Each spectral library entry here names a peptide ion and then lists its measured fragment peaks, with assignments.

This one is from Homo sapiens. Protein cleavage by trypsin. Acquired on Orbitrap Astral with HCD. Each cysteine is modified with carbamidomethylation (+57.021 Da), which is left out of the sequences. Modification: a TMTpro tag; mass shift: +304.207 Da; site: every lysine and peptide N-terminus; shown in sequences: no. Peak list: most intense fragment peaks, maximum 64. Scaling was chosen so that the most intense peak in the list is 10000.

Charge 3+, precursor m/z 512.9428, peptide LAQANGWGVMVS
854.456 10000; 551.803 8872; 159.092 7720 (immonium W); 605.008 7314
542.794 7290; 430.252 6968; 869.177 6426; 418.300 5981 (b1)
924.492 4836; 617.393 4421 (b3); 451.320 4329; 686.373 4304
802.476 3689 (b5); 682.970 3481; 507.601 3198; 938.929 3069
489.335 3049 (b2); 422.227 2600; 895.722 2489; 845.978 2429
699.395 2426; 666.853 2367; 506.307 2324; 943.554 2317
719.459 2208; 458.762 2028; 277.110 1980; 415.181 1964
973.536 1886; 841.491 1880 (b6-H2O); 322.243 1833; 568.266 1779
495.198 1766; 574.798 1757; 993.550 1710; 592.822 1664
173.091 1655; 546.308 1624; 543.287 1608; 636.399 1598
314.130 1581; 506.364 1559; 728.887 1510; 883.980 1447
120.082 1436; 246.106 1416; 205.117 1401 (y2); 842.478 1373 (b6-NH3)
508.345 1307; 859.489 1301 (b6); 178.166 1300; 688.865 1294
533.325 1279; 398.146 1265; 1026.550 1229; 888.357 1219
204.135 1210; 253.146 1171; 581.363 1160; 206.230 1144
261.086 1089; 440.661 1061; 183.148 1059; 601.339 1022
Est. probability: 99%